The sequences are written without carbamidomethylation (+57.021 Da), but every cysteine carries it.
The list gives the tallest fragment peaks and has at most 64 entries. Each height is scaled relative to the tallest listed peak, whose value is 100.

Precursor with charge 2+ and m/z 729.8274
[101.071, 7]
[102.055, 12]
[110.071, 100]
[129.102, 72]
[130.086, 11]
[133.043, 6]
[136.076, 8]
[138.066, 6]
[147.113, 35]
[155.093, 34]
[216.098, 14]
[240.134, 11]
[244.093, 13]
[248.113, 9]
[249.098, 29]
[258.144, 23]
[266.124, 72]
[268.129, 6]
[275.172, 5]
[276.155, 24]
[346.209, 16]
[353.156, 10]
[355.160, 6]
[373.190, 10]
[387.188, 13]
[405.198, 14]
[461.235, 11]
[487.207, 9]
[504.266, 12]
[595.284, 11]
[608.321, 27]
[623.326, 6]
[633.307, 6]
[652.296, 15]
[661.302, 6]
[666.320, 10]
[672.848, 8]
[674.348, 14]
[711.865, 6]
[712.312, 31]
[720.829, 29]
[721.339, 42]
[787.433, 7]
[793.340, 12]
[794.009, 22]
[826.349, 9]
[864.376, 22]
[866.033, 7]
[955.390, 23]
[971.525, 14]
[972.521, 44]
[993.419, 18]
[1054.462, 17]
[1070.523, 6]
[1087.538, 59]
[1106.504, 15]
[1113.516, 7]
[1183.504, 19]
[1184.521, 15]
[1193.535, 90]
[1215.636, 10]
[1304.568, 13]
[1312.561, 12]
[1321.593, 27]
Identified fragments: 147.113 [y1 +K], 276.155 [y2 +E], 405.198 [y3 +E], 504.266 [y4 +V], 633.307 [y5 +E], 793.340 [y6 +C], 864.376 [y7 +A], 993.419 [y8 +E], 1106.504 [y9 +L], 1193.535 [y10 +S], 1321.593 [y11 +Q], 661.302 [y11²⁺], 266.124 [b2 +HQ], 353.156 [b3 +S], 595.284 [b5 +LE], 666.320 [b6 +A], 826.349 [b7 +C], 955.390 [b8 +E], 1054.462 [b9 +V], 1183.504 [b10 +E], 129.102 [y1-H2O], 130.086 [y1-NH3], 258.144 [y2-H2O], 387.188 [y3-H2O], 1304.568 [y11-NH3], 652.296 [y11-H2O²⁺], 248.113 [b2-H2O], 249.098 [b2-NH3], 720.829 [p-H2O²⁺], 216.098 [int. QS], 101.071 [imm Q], 102.055 [imm E], 110.071 [imm H], 133.043 [imm C(cam)]
Sequences that fit:
- HQSLEACEVEEK | 0.99
Formula: C59H95N17O24S; Precursor mass error: -3.7 ppm; Matched intensity: 63%; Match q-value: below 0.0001; Protein match: site-specific DNA-methyltransferase (adenine-specific) (DWX27_01965, A0A412PJZ8); Position in protein: 830-841; Protein's organism: Bacteroides intestinalis; Observed mass: 1457.640 Da; Order not shown by the fragments: none

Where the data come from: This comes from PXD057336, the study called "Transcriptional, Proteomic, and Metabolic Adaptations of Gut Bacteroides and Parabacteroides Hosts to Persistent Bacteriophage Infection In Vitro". Protein cleavage by trypsin. Mass spectrometer: Orbitrap Exploris 480. Fragmentation method: HCD.